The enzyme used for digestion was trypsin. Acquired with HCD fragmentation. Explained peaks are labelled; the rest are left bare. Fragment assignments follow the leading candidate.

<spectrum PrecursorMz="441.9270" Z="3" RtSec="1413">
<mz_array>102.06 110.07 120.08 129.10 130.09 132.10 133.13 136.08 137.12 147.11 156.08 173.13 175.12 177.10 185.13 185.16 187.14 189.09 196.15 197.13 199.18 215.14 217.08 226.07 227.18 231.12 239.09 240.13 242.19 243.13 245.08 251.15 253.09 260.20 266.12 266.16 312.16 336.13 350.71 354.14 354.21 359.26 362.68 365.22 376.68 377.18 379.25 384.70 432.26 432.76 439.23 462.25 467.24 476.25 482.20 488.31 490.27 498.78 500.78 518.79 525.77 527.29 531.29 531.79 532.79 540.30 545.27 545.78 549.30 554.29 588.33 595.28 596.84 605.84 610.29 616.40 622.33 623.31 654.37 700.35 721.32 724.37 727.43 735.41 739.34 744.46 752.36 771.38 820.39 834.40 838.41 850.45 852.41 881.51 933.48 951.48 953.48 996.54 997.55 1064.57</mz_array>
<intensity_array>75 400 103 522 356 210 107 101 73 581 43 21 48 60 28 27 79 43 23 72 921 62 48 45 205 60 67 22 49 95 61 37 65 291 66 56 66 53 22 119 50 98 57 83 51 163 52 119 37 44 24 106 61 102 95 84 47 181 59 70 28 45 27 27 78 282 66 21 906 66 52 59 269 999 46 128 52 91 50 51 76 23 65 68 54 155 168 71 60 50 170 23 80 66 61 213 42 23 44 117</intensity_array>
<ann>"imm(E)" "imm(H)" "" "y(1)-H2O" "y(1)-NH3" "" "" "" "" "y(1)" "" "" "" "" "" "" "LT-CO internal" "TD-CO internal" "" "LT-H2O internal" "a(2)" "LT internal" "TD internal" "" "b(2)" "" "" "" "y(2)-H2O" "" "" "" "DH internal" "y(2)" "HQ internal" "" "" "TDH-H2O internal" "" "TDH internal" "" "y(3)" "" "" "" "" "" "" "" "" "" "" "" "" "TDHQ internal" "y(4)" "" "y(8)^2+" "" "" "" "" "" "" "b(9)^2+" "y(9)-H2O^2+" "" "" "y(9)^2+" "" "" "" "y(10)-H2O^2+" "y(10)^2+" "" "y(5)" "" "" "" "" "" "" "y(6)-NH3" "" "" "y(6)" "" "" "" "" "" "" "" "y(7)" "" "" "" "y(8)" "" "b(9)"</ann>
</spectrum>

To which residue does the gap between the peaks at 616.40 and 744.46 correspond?
The difference is 128.06, which corresponds to glutamine (Q), residue mass 128.06.

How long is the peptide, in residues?
11 residues.

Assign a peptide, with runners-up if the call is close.
ILTDHQKEVLK
Probability correct: 99%
Also possible: nothing close

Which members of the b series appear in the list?
b2 and b9.

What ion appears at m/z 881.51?
The signal at m/z 881.51 is annotated y(7): the last 7 residues (HQKEVLK), charge 1+.